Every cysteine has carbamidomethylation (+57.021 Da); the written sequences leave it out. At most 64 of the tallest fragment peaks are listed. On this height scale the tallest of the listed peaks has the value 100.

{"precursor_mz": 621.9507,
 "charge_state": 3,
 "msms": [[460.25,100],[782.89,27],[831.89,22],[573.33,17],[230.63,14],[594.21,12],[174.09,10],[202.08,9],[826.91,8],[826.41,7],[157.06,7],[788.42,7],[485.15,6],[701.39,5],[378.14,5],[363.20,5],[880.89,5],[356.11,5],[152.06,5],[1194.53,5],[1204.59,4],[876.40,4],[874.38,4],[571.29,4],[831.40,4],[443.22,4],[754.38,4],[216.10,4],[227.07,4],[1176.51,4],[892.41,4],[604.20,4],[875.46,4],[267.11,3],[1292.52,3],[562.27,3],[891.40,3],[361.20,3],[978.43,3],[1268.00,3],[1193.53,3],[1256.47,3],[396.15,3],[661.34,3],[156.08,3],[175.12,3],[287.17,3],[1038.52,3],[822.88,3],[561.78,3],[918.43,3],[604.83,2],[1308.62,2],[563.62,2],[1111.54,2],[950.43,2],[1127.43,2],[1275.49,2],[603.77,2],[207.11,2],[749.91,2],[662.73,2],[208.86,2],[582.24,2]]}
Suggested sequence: NSGFRPS[Phospho]YSSQIPSTR [confident]
Elemental formula: C76H119N24O29P
Calculated monoisotopic mass: 1862.8312 Da
Cleavages seen: 10 of 15
Order not shown by the fragments: N1-S2, G3-R5, P6-S7, S14-T15
Assigned peaks: {"a2": 174.09, "y1": 175.12, "b2": 202.08, "int SQ": 216.10, "y4 2+": 230.63, "y5 2+": 287.17, "int GFR": 361.20, "y3": 363.20, "y4-NH3": 443.22, "y4": 460.25, "b5": 562.27, "y5": 573.33, "y6": 701.39, "y13-H3PO4 2+": 754.38, "y14-H3PO4 2+": 782.89, "y7": 788.42, "y14-H2O 2+": 822.88, "y15-H3PO4 2+": 826.41, "y15-H3PO4 2+ isotope": 826.91, "y14 2+": 831.89, "y8": 875.46, "b8-H3PO4": 891.40, "b9-H3PO4": 978.43, "y9": 1038.52, "b11-H3PO4": 1193.53, "y11-H3PO4": 1204.59}

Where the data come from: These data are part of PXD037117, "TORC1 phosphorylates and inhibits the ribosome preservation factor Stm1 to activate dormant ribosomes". Species listed for the study: Saccharomyces cerevisiae and Homo sapiens. The study asks how TORC1 controls dormant ribosomes held by the preservation factor Stm1 under rapamycin or nitrogen starvation, and whether TORC1 phosphorylates Stm1 on re-feeding; the mammalian ortholog SERBP1 is also studied. Recorded for this sample: extract: phosphopeptides (Fe(III)-IMAC enrichment). Source instrument: Orbitrap Fusion Lumos.